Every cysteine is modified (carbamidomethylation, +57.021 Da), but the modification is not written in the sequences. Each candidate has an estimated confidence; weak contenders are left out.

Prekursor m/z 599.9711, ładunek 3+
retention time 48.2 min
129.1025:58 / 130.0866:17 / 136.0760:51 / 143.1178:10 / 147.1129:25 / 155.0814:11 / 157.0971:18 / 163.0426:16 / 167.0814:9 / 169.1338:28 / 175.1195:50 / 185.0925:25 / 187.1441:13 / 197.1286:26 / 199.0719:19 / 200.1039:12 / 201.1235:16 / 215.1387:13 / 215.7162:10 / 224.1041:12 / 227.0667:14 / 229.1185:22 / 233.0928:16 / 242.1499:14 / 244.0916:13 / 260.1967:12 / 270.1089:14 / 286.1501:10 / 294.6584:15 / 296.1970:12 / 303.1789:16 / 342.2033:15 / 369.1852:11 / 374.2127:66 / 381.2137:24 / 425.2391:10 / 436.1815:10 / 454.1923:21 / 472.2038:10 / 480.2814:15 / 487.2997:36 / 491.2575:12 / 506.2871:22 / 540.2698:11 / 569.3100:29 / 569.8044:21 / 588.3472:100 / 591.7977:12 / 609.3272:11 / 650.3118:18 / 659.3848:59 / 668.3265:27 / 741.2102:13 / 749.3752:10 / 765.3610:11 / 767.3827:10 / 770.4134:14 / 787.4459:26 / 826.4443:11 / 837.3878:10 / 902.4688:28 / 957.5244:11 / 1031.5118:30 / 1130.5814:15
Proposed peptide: ESAPSPVVEDQATIAQR - almost certain, 99%
Formula: C75H124N22O29
Theoretical neutral mass: 1796.8905 Da
Share of listed intensity explained: 63%
Bond coverage: 11 of 16
Protein's organism: Ectocarpus siliculosus
Neutral mass: 1796.891 Da
Order not shown by the fragments: E1-S5, P6-V7
Ions assigned: 157.0971 internal PS-CO, 167.0814 internal PS-H2O, 169.1338 internal PV-CO, 175.1195 y1, 185.0925 internal PS, 187.1441 internal TI-CO, 197.1286 internal PV, 199.0719 b2-H2O, 200.1039 internal QA, 201.1235 internal VE-CO, 215.1387 internal TI, 229.1185 internal VE, 244.0916 internal DQ, 270.1089 b3-H2O, 286.1501 y2-NH3, 296.1970 internal PVV, 303.1789 y2, 374.2127 y3, 381.2137 internal PSPV, 425.2391 internal PVVE, 454.1923 b5-H2O, 472.2038 b5, 480.2814 internal PSPVV, 487.2997 y4, 540.2698 internal PVVED, 588.3472 y5, 609.3272 internal PSPVVE, 650.3118 b7-H2O, 659.3848 y6, 668.3265 b7, 770.4134 y7-NH3, 787.4459 y7, 902.4688 y8, 1031.5118 y9, 1130.5814 y10

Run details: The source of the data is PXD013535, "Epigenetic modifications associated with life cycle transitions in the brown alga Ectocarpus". Taxon: Ectocarpus siliculosus. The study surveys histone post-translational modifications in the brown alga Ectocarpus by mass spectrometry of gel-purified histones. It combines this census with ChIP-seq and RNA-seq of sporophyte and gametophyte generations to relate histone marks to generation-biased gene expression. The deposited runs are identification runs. Conditions of this sample: strain: Ec32; material: histones from isolated nuclei; extract: acid-extracted histones, SDS-PAGE gel band, protease digest. Digestion of the proteins employed trypsin. Instrument used: Q Exactive HF-X. Fragmentation used: HCD.